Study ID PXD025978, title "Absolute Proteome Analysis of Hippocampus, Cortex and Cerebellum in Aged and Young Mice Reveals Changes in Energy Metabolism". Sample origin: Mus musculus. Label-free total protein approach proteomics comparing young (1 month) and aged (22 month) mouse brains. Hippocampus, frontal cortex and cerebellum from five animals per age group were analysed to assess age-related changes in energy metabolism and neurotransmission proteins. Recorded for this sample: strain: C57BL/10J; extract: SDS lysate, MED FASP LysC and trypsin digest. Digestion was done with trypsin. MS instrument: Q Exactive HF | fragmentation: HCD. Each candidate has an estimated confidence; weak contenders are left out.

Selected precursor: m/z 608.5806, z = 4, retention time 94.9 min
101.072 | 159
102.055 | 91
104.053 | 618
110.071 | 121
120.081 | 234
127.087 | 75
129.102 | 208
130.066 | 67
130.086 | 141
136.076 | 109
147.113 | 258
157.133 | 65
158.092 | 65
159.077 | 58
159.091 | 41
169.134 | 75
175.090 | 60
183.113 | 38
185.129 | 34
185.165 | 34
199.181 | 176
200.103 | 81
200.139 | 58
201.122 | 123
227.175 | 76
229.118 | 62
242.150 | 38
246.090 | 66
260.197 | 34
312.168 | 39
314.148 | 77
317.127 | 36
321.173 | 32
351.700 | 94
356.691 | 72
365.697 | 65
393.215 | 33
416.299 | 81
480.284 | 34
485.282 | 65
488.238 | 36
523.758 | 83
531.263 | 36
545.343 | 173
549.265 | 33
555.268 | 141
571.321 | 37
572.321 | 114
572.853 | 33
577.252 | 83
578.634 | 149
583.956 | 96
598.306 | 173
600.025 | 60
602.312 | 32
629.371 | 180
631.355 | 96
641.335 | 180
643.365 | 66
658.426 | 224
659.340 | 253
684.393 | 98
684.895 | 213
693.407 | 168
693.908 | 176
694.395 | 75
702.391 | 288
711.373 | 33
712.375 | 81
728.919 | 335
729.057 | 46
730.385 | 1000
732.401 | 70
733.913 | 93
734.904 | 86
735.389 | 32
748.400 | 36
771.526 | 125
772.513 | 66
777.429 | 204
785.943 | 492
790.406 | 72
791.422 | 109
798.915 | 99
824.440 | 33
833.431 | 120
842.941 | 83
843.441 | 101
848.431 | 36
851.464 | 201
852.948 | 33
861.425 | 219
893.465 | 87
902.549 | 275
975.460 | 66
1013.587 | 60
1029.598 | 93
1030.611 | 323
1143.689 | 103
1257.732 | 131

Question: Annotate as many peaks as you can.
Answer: 101.072 immonium Q; 102.055 immonium E; 104.053 immonium M; 129.102 y1-H2O; 130.086 y1-NH3; 147.113 y1; 158.092 b3²⁺; 159.077 b2; 199.181 internal-LL-CO; 200.103 internal-AQ; 200.139 y3-NH3²⁺; 227.175 internal-LL; 242.150 internal-IQ; 246.090 internal-MN; 260.197 y2; 314.148 internal-NAQ; 317.127 internal-AMN; 321.173 b7-H2O²⁺; 356.691 b8-H2O²⁺; 365.697 b8²⁺; 416.299 y3; 485.282 b5; 488.238 b10²⁺; 523.758 b11²⁺; 545.343 y4; 572.321 b6; 629.371 y10²⁺; 631.355 a7; 641.335 b7-H2O; 658.426 y5; 659.340 b7; 684.393 y11-H2O²⁺; 684.895 y11-NH3²⁺; 693.407 y11²⁺; 693.908 y11²⁺ isotope; 702.391 a8; 712.375 b8-H2O; 728.919 y12²⁺; 730.385 b8; 777.429 y13-NH3²⁺; 785.943 y13²⁺; 833.431 a9; 842.941 y14-NH3²⁺; 843.441 y14-NH3²⁺ isotope; 851.464 y14²⁺; 861.425 b9; 902.549 y7; 975.460 b10; 1013.587 y8-NH3; 1030.611 y8; 1143.689 y9; 1257.732 y10

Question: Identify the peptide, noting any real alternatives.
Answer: ASRLGSSAMNAQNIQMLLERLK
Assignment confidence: 99%
Other possibilities: n/a

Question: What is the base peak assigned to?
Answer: m/z 730.385 = b8; the first 8 residues (ASRLGSSA), charge 1+.

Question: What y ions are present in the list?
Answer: y1, y2, y3, y4, y5, y7, y8, y9, y10, y11, y12, y13 and y14.

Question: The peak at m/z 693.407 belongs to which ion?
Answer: m/z 693.407: y11²⁺, the last 11 residues (QNIQMLLERLK), charge 2+.

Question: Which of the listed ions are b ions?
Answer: b2, b3, b5, b6, b7, b8, b9, b10 and b11.